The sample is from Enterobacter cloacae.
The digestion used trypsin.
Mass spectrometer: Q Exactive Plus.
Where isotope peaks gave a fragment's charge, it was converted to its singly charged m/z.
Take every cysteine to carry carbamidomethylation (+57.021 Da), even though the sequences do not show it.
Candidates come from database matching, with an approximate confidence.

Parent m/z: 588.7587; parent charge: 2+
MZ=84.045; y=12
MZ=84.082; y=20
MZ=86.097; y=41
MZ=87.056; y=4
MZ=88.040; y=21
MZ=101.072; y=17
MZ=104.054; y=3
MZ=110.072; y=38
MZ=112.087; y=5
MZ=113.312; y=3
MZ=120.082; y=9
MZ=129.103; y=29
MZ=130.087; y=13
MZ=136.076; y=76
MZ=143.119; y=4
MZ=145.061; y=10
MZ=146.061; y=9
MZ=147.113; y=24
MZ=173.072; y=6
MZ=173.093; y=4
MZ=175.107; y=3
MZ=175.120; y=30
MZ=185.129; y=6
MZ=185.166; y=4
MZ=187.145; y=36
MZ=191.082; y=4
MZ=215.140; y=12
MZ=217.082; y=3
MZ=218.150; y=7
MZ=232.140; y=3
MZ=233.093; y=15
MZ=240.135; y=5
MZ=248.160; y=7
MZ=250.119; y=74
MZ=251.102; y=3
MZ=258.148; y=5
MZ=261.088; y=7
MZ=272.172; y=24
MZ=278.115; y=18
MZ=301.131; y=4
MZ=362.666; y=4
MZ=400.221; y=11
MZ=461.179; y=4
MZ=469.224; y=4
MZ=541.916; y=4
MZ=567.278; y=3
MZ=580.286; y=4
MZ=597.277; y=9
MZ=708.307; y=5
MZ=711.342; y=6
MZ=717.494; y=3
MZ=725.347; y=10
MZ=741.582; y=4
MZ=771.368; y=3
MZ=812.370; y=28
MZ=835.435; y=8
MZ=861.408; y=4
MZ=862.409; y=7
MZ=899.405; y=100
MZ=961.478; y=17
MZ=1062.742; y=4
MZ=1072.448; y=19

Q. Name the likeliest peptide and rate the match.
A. NYSSQQYMR (very strong, 99%)

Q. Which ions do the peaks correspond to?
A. Imm-Q-NH3 at 84.045 | a1 at 87.056 | Imm-Q at 101.072 | Imm-M at 104.054 | Imm-R-NH3 at 112.087 | Imm-Y at 136.076 | y1 at 175.120 | int(YS-H2O) at 233.093 | a2 at 250.119 | int(YS) at 251.102 | b2-NH3 at 261.088 | b2 at 278.115 | y3 at 469.224 | y4 at 597.277 | b6 at 708.307 | y5 at 725.347 | y6 at 812.370 | y7 at 899.405

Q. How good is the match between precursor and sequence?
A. We calculate m/z 588.7588, so the error is -0.1 ppm.